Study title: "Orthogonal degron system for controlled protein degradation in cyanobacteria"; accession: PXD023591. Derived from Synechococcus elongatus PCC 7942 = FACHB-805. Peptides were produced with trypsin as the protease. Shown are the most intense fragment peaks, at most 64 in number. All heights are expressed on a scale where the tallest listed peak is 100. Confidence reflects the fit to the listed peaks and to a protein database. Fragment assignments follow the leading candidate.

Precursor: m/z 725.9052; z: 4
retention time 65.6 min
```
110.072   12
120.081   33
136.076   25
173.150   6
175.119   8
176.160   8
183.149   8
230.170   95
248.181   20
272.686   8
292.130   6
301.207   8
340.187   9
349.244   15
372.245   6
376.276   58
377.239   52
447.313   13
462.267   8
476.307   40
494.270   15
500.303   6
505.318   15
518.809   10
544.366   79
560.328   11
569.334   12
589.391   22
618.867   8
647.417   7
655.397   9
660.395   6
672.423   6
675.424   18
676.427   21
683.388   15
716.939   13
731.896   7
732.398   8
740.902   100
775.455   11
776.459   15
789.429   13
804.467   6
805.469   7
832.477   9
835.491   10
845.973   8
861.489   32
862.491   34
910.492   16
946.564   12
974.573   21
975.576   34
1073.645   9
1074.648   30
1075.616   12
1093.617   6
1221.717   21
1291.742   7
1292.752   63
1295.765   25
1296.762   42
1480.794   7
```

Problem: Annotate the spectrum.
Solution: 740.902 b(11)++ | 230.170 tag ion | 544.366 y(3) | 376.276 y(1) | 120.081 F immonium | 136.076 Y immonium | 910.492 b(14)++ | 494.270 b(11)+++ | 683.388 b(10)++ | 789.429 b(12)++ | 447.313 y(2) | 569.334 b(8)++ | 110.072 H immonium | 560.328 b(8)-H2O++ | 518.809 b(7)++ | 835.491 y(5) | 340.187 int. PIE | 655.397 y(4)-NH3 | 845.973 b(13)++ | 462.267 b(6)++ | 272.686 y(3)++ | 732.398 b(11)-H2O++ 13C | 618.867 b(9)++ | 731.896 b(11)-H2O++ | 1480.794 b(11) | 672.423 y(4)

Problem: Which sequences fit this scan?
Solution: (tmt)-SRAEHIITVEDPIEFVYQPAK(tmt)
Chance of being right: 0.99
Likely co-fragmented peptide: (tmt)-FVLGEGIEK(tmt) [z=2] - 476.307 b(2) | 505.318 y(2) | 589.391 b(3) | 675.424 y(4) | 775.455 b(5) | 804.467 y(5) | 832.477 b(6) | 861.489 y(6) | 974.573 y(7) | 1073.645 y(8)